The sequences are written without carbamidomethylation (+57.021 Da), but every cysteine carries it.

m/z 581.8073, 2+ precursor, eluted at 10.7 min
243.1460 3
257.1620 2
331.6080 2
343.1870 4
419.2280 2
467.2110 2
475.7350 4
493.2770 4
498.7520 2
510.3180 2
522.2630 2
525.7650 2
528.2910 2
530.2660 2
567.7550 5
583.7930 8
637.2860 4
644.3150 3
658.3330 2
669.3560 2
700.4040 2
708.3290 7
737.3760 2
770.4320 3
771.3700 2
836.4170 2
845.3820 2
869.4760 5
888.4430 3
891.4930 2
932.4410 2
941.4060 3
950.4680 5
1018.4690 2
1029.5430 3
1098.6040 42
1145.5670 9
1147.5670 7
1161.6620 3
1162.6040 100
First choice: LVNKADEVM[+15.9949]K
Match probability: 90%
Formula: C49H87N13O17S | Precursor mass error: -5.4 ppm | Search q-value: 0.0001 | From protein: Membrane protein YfhO (SAMN05444388_105170, A0A1M5NYH9) | Precursor neutral mass: 1161.600 Da | Residues the ladder does not order: L1-V2, E7-V8, M9-K10
Peaks accounted for:
* 708.3290 = y6
* 869.4760 = b8
* 950.4680 = y8
* 637.2860 = y5
* 475.7350 = y8^2
* 836.4170 = y7
* 932.4410 = y8-H2O
* 522.2630 = y4

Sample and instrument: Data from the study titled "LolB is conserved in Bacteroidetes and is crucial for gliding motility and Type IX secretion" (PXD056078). Sample from Flavobacterium johnsoniae. The digesting enzyme was trypsin. What were the spectra measured on? timsTOF Pro.